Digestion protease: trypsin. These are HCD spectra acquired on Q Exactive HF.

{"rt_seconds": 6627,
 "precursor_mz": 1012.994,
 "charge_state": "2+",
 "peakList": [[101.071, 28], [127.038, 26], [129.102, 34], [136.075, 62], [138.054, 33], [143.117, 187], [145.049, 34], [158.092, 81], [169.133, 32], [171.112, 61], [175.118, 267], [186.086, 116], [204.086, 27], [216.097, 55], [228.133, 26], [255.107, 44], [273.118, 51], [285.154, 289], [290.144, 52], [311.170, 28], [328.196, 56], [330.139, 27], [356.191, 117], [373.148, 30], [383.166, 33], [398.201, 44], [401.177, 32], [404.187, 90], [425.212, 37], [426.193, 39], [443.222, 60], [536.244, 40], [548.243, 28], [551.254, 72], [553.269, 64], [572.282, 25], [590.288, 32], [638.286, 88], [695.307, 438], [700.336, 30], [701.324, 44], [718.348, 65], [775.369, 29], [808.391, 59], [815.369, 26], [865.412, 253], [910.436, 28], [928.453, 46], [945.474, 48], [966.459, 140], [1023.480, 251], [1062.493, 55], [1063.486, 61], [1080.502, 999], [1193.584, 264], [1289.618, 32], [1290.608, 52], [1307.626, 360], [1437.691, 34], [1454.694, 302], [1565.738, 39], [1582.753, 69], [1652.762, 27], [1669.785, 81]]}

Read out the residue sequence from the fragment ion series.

Precursor at m/z 1012.994 and 2+, hence neutral mass 2023.973 Da.

y ladder, starting at 19.018 for water plus a proton, read from the C-terminus:
y1 175.118: +156.100 = R
y2 290.144: +115.026 = D
y3 404.187: +114.043 = N
y4 551.254: +147.067 = F
y5 638.286: +87.032 = S
y6 695.307: +57.021 = G
y7 808.391: +113.084 = L/I
y8 865.412: +57.021 = G
y9 966.459: +101.047 = T
y10 1023.480: +57.021 = G
y11 1080.502: +57.022 = G
y12 1193.584: +113.082 = L/I
y13 1307.626: +114.042 = N
y14 1454.694: +147.068 = F
y15 1582.753: +128.059 = Q
y16 1669.785: +87.032 = S
Subtracting the last y ion from MH+: 355.20 = a gap (residues unknown)

b series, N-terminal residue first, counted from a proton (1.007):
b2 171.112: +170.105 = a gap (could be A + V, or G + L/I, in either order)
b3 285.154: +114.042 = N
b4 356.191: +71.037 = A
b5 443.222: +87.031 = S
b7 718.348: +275.126 = a gap (could be F + Q, or K + M(+15.99), in either order)
b9 945.474: +227.126 = a gap (could be A + R, or L/I + N, or Q + V, in either order)

These singly charged ions give only part of the sequence: <gap 170.105>NASQFNLGGTGLGSFNDR. Mass does not tell L from I, so L stands for either.

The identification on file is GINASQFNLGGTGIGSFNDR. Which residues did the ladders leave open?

- GI: calculated 170.106, observed 170.105
The whole peptide comes to 2023.971 Da, against 2023.973 measured.

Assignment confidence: near certain
What each peak is: y1 at 175.118; y2 at 290.144; y3 at 404.187; y4 at 551.254; y5 at 638.286; y6 at 695.307; y7 at 808.391; y8 at 865.412; y9 at 966.459; y10 at 1023.480; y11 at 1080.502; y12 at 1193.584; y13 at 1307.626; y14 at 1454.694; y15 at 1582.753; y16 at 1669.785; b2 at 171.112; b3 at 285.154; b4 at 356.191; b5 at 443.222; b7 at 718.348; b9 at 945.474; y1-NH3 at 158.092; y2-NH3 at 273.118; y11-H2O at 1062.493; y13-H2O at 1289.618; y13-NH3 at 1290.608; y15-NH3 at 1565.738; y16-NH3 at 1652.762; b5-H2O at 425.212; b5-NH3 at 426.193; b6-H2O at 553.269; b7-H2O at 700.336; b7-NH3 at 701.324; b8-NH3 at 815.369; b9-NH3 at 928.453; a2 at 143.117; a4 at 328.196; internal NA at 186.086; internal SQ at 216.097; internal IN at 228.133; internal NASQ at 401.177; immonium Q at 101.071